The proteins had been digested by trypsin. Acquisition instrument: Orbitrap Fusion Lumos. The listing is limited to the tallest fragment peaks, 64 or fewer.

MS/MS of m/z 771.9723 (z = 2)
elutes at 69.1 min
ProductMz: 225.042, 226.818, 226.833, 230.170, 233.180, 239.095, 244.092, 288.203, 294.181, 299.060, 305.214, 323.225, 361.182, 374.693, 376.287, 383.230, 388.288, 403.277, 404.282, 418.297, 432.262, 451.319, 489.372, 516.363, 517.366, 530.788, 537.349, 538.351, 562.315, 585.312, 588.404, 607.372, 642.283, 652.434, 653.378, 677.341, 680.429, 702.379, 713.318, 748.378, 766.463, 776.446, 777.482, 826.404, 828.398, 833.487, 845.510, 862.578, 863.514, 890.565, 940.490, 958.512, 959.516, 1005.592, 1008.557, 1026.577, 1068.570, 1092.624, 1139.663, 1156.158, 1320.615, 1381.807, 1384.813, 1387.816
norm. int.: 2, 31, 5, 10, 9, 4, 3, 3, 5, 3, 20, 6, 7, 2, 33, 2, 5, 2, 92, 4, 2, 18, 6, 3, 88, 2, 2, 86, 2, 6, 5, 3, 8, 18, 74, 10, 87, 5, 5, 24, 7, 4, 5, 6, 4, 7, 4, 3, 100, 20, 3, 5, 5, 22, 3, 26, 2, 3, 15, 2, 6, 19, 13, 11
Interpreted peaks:
ion	m/z
cleaved tag	305.214
a1	376.287
b1	404.282
y5^2	432.262
y1	451.319
a2	489.372
b2	517.366
y2	538.351
a3	652.434
y3	653.378
b3	680.429
y4	766.463
b4	777.482
y5-H2O	845.510
y5	863.514
b5	890.565
b6	1005.592
y6-H2O	1008.557
y6	1026.577
b7	1092.624
y7	1139.663
Best candidate: [+304.2071]-VLYPIN[+0.9840]SK[+304.2071]
Reliability: 0.99
Theoretical neutral mass: 1541.9314 Da
Precursor mass error: -0.9 ppm
Bond coverage: 7 of 7
Order not fixed by the main ion series: none